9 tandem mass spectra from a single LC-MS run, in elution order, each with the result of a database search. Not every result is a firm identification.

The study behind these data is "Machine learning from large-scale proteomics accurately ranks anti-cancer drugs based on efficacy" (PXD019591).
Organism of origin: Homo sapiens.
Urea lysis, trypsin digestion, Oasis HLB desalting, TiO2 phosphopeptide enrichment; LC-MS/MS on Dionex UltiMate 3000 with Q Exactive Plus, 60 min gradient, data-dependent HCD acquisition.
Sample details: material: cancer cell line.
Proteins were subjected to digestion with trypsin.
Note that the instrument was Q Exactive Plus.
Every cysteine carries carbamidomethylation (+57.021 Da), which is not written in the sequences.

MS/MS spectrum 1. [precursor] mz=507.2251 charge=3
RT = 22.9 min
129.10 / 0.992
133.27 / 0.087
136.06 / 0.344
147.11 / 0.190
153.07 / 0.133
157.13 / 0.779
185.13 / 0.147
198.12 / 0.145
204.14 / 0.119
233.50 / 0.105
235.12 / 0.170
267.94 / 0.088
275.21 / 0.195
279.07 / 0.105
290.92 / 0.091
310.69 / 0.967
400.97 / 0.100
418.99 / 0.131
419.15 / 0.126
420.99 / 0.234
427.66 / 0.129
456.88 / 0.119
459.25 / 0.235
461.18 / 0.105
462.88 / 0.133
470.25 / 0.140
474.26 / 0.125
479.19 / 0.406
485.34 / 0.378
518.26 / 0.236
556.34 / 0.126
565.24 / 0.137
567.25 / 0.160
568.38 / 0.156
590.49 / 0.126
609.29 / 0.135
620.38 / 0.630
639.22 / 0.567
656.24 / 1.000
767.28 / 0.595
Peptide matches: {"(pyro)-QETHCQST(ph)PLKK": "fairly confident, 95%"}
Matched intensity: 34%
Cleavages seen: 6 of 11
Protein: Anillin (ANLN, Q9NQW6)
Species: Homo sapiens
Fragment ions: {"129.10": "y1-H2O", "767.28": "b6", "639.22": "b5", "479.19": "b4", "485.34": "y4", "275.21": "y2", "147.11": "y1", "568.38": "y5-H3PO4", "419.15": "b7-NH3++", "461.18": "b4-H2O"}

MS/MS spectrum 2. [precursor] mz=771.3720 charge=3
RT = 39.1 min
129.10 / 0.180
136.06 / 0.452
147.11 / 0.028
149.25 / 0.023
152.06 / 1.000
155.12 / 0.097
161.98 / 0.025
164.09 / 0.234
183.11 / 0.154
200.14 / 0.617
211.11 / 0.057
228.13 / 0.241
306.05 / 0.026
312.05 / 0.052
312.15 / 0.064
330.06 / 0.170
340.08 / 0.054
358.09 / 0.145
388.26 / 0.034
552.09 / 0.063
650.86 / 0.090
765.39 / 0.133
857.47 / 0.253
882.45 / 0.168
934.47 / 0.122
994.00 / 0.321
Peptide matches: {"NLTS(ph)SSLNDISDKPEKDQLK": "doubtful, 30%", "NLTSS(ph)SLNDISDKPEKDQLK": "doubtful, 25%", "NLTSSS(ph)LNDISDKPEKDQLK": "doubtful, 20%", "NLT(ph)SSSLNDISDKPEKDQLK": "doubtful, 15%"}
Protein: Electrogenic sodium bicarbonate cotransporter 1 (SLC4A4, Q9Y6R1)
Species: Homo sapiens
Fragment ions for the first candidate: {"200.14": "a2", "994.00": "y18-H3PO4++", "857.47": "y7", "228.13": "b2", "129.10": "y1-H2O", "765.39": "y13++", "650.86": "y11++", "312.15": "b3-NH3", "211.11": "b2-NH3", "388.26": "y3", "147.11": "y1"}

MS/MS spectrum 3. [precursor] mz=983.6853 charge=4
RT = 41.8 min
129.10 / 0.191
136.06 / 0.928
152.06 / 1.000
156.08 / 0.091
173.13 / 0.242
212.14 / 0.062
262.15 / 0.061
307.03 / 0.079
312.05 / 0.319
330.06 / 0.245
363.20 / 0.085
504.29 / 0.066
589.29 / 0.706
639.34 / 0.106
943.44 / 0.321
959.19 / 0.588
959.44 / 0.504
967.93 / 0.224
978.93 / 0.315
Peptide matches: {"KM(ox)ELSLNIPVNHGPQEESCGSSQLHENSGS(ph)PETSR": "tentative, 40%", "KM(ox)ELSLNIPVNHGPQEESCGSSQLHENS(ph)GSPETSR": "doubtful, 5%", "KM(ox)ELS(ph)LNIPVNHGPQEESCGSSQLHENSGSPETSR": "doubtful, 5%"}
Fragment ions for the first candidate: {"589.29": "y5", "959.19": "precursor-H3PO4++++", "959.44": "precursor-H3PO4++++ isotope", "363.20": "y3", "212.14": "b2-CH4SO", "262.15": "y2"}

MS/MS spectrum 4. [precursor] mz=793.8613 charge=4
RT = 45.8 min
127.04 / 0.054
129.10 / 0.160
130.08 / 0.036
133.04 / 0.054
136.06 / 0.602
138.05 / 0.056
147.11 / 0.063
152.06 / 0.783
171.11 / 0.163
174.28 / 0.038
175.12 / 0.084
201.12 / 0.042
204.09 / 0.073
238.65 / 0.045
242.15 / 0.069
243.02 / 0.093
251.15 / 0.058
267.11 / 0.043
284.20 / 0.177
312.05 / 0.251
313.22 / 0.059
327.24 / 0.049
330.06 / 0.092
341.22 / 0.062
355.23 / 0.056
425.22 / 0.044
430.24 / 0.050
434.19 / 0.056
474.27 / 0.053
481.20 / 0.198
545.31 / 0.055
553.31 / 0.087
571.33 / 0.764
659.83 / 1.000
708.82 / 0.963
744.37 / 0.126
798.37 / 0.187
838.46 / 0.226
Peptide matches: {"LGLAVIHGEAQCTELDM(ox)DDGRHS(ph)PPMVK": "fairly confident, 85%"}
Matched intensity: 28%
Cleavages seen: 7 of 27
Protein: Phosphoribosyl pyrophosphate synthase-associated protein 1 (PRPSAP1, Q14558)
Species: Homo sapiens
Fragment ions: {"571.33": "y5", "798.37": "y14-H3PO4++", "284.20": "b3", "171.11": "b2", "129.10": "y1-H2O", "242.15": "int GLA", "147.11": "y1", "341.22": "int GLAV", "355.23": "b4", "545.31": "b11++", "133.04": "imm(C(cam))", "474.27": "y4", "327.24": "a4", "425.22": "int PPMV"}

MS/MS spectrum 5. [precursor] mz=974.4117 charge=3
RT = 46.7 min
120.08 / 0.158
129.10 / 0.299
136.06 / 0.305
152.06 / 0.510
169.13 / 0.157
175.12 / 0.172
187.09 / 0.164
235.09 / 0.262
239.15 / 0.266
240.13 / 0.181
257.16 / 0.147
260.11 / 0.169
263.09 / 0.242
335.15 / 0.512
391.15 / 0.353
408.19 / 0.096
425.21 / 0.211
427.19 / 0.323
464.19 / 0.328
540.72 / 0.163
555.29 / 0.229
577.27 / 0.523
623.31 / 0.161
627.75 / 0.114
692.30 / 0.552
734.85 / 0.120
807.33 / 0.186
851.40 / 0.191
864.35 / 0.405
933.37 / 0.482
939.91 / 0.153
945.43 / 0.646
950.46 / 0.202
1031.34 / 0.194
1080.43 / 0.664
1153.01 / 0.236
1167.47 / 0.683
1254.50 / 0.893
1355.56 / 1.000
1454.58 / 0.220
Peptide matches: {"MMQKPGSNAPVGGNVTSSFS(ph)GDDLECR": "confident, 99%"}
Matched intensity: 77%
Cleavages seen: 12 of 26
Fragment ions: {"1355.56": "y12-H3PO4", "1254.50": "y11-H3PO4", "1167.47": "y10-H3PO4", "1080.43": "y9-H3PO4", "945.43": "b9", "692.30": "y5", "577.27": "y4", "335.15": "y2", "933.37": "y8-H3PO4", "864.35": "y7", "391.15": "b3", "464.19": "y3", "427.19": "int PGSNA", "235.09": "a2", "263.09": "b2", "1153.01": "y23-H3PO4++", "425.21": "int PVGGN", "1031.34": "y8", "807.33": "y6", "175.12": "y1", "260.11": "int MQ", "540.72": "y9-H3PO4++", "120.08": "imm(F)", "939.91": "y18-H3PO4++", "257.16": "int QK", "734.85": "b15++", "627.75": "y11-H3PO4++"}

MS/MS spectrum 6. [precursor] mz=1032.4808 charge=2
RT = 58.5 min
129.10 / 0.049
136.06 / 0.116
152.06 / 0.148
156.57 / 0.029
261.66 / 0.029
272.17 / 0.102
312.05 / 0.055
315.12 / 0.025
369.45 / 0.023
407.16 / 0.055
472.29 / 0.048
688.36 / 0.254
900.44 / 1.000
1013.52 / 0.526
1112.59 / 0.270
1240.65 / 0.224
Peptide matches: {"EES(ph)PSTLQVLPDSESLPR": "tentative, 60%", "EESPS(ph)TLQVLPDSESLPR": "doubtful, 20%", "EESPST(ph)LQVLPDSESLPR": "doubtful, 5%"}
Protein: Melanoma-associated antigen 10 (MAGEA10, P43363)
Species: Homo sapiens
Fragment ions for the first candidate: {"900.44": "y8", "1013.52": "y9", "1112.59": "y10", "688.36": "y6", "1240.65": "y11", "272.17": "y2", "472.29": "y4"}

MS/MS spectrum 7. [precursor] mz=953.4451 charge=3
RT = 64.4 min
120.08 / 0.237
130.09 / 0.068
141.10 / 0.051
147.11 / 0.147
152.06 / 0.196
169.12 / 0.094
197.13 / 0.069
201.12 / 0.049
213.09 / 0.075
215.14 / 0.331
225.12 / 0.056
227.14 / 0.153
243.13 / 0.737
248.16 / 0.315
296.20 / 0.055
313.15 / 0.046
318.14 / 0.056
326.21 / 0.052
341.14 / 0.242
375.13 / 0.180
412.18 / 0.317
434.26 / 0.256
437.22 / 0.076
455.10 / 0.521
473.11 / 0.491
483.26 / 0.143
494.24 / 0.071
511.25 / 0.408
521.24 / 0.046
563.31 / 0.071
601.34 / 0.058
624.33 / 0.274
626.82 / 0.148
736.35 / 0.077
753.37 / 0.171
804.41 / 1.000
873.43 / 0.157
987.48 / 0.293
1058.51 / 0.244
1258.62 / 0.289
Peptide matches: {"ELVPDQAVISDSTFSLANS(ph)PGSESVTK": "fairly confident, 90%"}
Matched intensity: 72%
Cleavages seen: 7 of 26
Protein: A-kinase anchor protein 13 (AKAP13, Q12802)
Species: Homo sapiens
Fragment ions: {"804.41": "y8", "243.13": "b2", "511.25": "int PDQAV", "215.14": "a2", "412.18": "int PDQA", "248.16": "y2", "987.48": "y10-H3PO4", "1258.62": "y13-H3PO4", "624.33": "int PDQAVI", "434.26": "y4", "1058.51": "y11-H3PO4", "341.14": "int PDQ", "120.08": "imm(F)", "753.37": "b7", "873.43": "y9-H3PO4", "147.11": "y1", "736.35": "b7-NH3", "437.22": "y9-H3PO4++", "213.09": "int PD", "494.24": "y10-H3PO4++", "563.31": "y5", "197.13": "int VP", "130.09": "y1-NH3", "225.12": "b2-H2O", "201.12": "int IS"}

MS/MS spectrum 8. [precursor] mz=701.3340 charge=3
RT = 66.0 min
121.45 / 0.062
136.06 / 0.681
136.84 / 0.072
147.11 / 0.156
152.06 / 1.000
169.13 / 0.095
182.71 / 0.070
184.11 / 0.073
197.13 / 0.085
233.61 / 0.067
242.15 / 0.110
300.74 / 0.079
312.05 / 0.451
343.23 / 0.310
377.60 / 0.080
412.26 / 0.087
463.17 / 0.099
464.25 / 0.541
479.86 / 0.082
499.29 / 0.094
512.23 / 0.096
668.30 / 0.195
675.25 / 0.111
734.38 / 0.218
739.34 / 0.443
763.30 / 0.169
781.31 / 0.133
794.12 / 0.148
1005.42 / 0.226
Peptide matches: {"QMGYTEAIEVIQAASS(ph)PVK": "fairly confident, 85%"}
Matched intensity: 28%
Cleavages seen: 5 of 18
Protein: Nuclear factor NF-kappa-B p105 subunit (NFKB1, P19838)
Species: Homo sapiens
Fragment ions: {"739.34": "y7", "343.23": "y3", "668.30": "y6", "763.30": "b7-H2O", "147.11": "y1", "781.31": "b7", "463.17": "b4-NH3", "499.29": "y5-H3PO4", "412.26": "y4-H3PO4"}

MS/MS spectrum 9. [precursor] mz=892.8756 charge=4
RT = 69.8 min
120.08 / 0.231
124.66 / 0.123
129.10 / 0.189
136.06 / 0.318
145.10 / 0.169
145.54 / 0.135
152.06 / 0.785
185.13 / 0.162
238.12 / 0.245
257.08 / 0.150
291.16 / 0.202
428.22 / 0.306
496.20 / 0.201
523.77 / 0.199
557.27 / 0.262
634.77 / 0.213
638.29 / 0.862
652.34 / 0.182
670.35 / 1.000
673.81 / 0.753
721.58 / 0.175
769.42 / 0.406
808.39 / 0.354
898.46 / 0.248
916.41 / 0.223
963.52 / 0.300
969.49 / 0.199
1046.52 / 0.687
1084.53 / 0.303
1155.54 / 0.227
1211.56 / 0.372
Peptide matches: {"ATSSSNPS(ph)S(ph)PAPDWYKDFVTDADAEVLEHSGK": "doubtful, 15%", "ATSSS(ph)NPSS(ph)PAPDWYKDFVTDADAEVLEHSGK": "doubtful, 10%", "ATSS(ph)SNPSS(ph)PAPDWYKDFVTDADAEVLEHSGK": "doubtful, 10%", "ATS(ph)SSNPSS(ph)PAPDWYKDFVTDADAEVLEHSGK": "doubtful, 10%"}
Fragment ions for the first candidate: {"670.35": "y6", "769.42": "y7", "1211.56": "y21++", "428.22": "y4", "1084.53": "y10", "557.27": "y5", "898.46": "y8", "120.08": "imm(F)", "291.16": "y3", "969.49": "y9", "129.10": "y1-H2O", "652.34": "y6-H2O", "145.10": "a2"}